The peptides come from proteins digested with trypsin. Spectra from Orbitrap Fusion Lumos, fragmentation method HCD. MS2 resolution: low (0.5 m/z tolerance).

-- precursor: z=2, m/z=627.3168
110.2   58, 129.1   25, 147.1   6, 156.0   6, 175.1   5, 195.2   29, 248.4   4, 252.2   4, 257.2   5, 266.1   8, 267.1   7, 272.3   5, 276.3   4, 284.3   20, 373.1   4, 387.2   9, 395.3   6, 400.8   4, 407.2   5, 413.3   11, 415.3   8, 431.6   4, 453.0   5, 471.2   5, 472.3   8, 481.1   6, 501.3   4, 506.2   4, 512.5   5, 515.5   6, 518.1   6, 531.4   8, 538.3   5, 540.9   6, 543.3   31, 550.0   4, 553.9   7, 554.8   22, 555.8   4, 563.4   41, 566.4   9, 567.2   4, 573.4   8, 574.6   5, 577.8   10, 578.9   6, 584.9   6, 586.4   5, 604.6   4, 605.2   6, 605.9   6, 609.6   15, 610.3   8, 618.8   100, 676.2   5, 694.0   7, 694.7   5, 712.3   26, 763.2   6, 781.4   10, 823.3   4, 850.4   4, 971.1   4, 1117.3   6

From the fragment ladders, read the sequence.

Precursor record: m/z 627.3168 | charge 2+ | neutral mass 1252.619 Da.

Here is the y series, read from the C-terminus and starting from water plus a proton (19.018):
y1 175.1: +156.1 = R
y(n) 605.2: +430.1 = an unread stretch
y(n) 676.2: +71.0 = A
y(n) 763.2: +87.0 = S
y(n) 850.4: +87.2 = S
What remains between the final y ion and the whole peptide (MH+)? 403.2 = an unread stretch

b series from the N-terminal end, starting value H+ (1.007):
b2 257.2: +256.2 = tentatively K/Q + K/Q
b(n) 823.3: +566.1 = an unread stretch
Between the last b ion and the whole peptide (MH+ - H2O): 412.3 = an unread stretch

Given the precursor mass, the b ion at 257.2 and the y ion at 850.4 break bonds that are 147.0 apart: F
Given the precursor mass, the b ion at 823.3 and the y ion at 605.2 break bonds that are 173.9 apart: tentatively S + S
Given the precursor mass, the b ion at 823.3 and the y ion at 175.1 break bonds that are 256.2 apart: tentatively K/Q + K/Q

So far the sequence reads (256.2 Da)FSSA(173.9 Da)(256.2 Da)R, with masses in place of the unread parts.

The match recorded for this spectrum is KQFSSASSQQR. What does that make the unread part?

256.2 = KQ (calculated 256.154)
173.9 = SS (calculated 174.064)
256.2 = QQ (calculated 256.117)
Calculated mass 1252.616 Da; observed 1252.619 Da.

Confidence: 99%
Interpreted peaks:
y1 175.1
b2 257.2
b3-NH3 387.2
y3-H2O 413.3
y4-NH3 501.3
y10^2 563.4
y5 605.2
prec-H2O^2 618.8
y6 676.2
y7 763.2
b8 823.3
y8 850.4